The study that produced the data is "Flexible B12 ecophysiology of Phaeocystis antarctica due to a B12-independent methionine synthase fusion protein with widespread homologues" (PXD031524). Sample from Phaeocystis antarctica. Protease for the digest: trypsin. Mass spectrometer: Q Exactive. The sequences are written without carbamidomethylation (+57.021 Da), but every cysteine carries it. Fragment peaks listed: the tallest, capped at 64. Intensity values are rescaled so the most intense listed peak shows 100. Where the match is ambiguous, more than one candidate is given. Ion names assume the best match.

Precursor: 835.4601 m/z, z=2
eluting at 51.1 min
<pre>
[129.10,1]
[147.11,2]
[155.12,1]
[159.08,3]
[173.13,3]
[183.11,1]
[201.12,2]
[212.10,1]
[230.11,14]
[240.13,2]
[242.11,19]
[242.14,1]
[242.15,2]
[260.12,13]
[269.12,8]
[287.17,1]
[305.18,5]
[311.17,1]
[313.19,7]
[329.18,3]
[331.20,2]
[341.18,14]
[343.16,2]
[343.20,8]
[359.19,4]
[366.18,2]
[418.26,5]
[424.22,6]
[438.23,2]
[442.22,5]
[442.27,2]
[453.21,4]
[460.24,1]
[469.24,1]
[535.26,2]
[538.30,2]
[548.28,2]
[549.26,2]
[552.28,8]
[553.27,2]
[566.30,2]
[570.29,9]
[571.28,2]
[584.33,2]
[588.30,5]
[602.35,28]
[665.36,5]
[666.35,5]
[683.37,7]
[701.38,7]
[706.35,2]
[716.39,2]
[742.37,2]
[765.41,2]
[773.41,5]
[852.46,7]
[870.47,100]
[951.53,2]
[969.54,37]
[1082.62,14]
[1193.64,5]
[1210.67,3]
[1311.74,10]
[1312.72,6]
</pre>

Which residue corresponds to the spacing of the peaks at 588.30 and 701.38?
The distance between the peaks is 113.08, which fits the residue mass of leucine or isoleucine (L/I), 113.08.

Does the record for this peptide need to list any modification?
The answer is no.

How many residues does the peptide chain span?
Residues: 17.

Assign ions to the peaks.
* 147.11 = y1+
* 305.18 = y3+
* 418.26 = y4+
* 602.35 = y6+
* 716.39 = y7+
* 773.41 = y8+
* 870.47 = y9+
* 969.54 = y10+
* 1082.62 = y11+
* 1210.67 = y12+
* 1311.74 = y13+
* 159.08 = b2+
* 260.12 = b3+
* 359.19 = b4+
* 460.24 = b5+
* 588.30 = b6+
* 701.38 = b7+
* 129.10 = y1-H2O+
* 287.17 = y3-H2O+
* 584.33 = y6-H2O+
* 852.46 = y9-H2O+
* 951.53 = y10-H2O+
* 1193.64 = y12-NH3+
* 242.11 = b3-H2O+
* 341.18 = b4-H2O+
* 442.22 = b5-H2O+
* 570.29 = b6-H2O+
* 571.28 = b6-NH3+
* 683.37 = b7-H2O+
* 331.20 = a4+
* 173.13 = int. TV-CO
* 183.11 = int. TV-H2O
* 201.12 = int. TV
* 212.10 = int. NP
* 230.11 = int. TQ
* 242.15 = int. QI
* 269.12 = int. PGN
* 311.17 = int. VTQ-H2O
* 329.18 = int. VTQ
* 343.20 = int. TQI
* 366.18 = int. PGNP
* 453.21 = int. PGNPS

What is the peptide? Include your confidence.
TGTVTQIVPGNPSLGTK [0.99]

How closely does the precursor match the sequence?
m/z (calc) = 835.4596; error = +0.6 ppm.

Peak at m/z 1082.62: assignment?
The identity of the m/z 1082.62 peak is y11+: the last 11 residues (IVPGNPSLGTK), charge 1+.